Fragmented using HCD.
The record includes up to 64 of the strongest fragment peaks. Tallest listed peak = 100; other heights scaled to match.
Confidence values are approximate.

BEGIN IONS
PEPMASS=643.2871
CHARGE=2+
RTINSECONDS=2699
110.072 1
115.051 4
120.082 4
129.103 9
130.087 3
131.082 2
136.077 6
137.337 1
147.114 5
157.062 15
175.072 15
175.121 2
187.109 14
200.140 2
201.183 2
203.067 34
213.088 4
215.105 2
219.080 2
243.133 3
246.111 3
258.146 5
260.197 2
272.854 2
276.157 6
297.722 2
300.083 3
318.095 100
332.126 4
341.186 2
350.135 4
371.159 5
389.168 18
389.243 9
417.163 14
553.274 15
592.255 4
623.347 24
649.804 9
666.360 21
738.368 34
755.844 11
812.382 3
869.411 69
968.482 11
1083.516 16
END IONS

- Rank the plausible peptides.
  SDDVMDSFLEK (very strong)

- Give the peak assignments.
  147.11 y1, 276.16 y2, 389.24 y3, 623.35 y5, 738.37 y6, 869.41 y7, 968.48 y8, 1083.52 y9, 203.07 b2, 318.10 b3, 417.16 b4, 129.10 y1-H2O, 130.09 y1-NH3, 258.15 y2-H2O, 300.08 b3-H2O, 175.07 a2, 389.17 a4, 187.11 int(DV-CO), 215.11 int(DV), 243.13 int(LE), 332.13 int(DSF-H2O), 350.14 int(DSF), 120.08 immonium F

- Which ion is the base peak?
  m/z 318.095, ion b3, the first 3 residues (SDD), charge 1+.

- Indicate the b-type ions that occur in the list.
  b2, b3 and b4.

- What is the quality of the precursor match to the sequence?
  theoretical_mz=643.2845; error=+4.1 ppm.